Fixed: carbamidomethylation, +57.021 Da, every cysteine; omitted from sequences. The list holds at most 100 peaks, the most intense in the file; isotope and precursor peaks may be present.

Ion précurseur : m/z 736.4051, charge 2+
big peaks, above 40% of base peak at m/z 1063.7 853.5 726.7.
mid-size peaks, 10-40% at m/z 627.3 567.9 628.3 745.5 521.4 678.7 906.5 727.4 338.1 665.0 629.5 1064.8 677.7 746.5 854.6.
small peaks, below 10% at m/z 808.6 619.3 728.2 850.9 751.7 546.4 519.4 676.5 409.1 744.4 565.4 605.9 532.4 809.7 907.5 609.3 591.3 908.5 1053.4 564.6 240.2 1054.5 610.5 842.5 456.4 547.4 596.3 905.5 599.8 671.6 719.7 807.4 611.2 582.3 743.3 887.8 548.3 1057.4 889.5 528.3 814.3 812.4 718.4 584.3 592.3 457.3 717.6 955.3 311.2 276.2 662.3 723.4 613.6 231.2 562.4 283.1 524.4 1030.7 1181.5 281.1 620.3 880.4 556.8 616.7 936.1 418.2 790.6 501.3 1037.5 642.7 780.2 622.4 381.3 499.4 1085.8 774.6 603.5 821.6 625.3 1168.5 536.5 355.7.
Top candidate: S(ph)LGAPIPVQVLAAR
Probability correct: 0.90
Mods: phosphorylation on S1
Monoisotopic mass: 1470.7960 Da
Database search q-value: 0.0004
Neutral mass: 1470.796 Da
Marked peaks: b3-98 (240.2), b2 (281.1), b4-98 (311.2), b3 (338.1), a4 (381.3), b4 (409.1), b6-98 (521.4), y11(2+) (567.9), a6 (591.3), b6 (619.3), b6 isotope (620.3), b8-98 (717.6), p-18(2+) (727.4), y8 (853.5), y8 isotope (854.6), y10 (1063.7), y10 isotope (1064.8)

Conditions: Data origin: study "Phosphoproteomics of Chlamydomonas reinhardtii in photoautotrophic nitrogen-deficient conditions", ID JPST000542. Conditions of this sample: organism: Chlamydomonas reinhardtii; material: cells; medium: photoautotrophic, nitrogen-deficient, air with 5% CO2. The proteins underwent trypsin digestion. The mass spectrometer used for acquisition was LTQ Orbitrap. Low-resolution MS/MS; allow 0.5 m/z on fragment masses.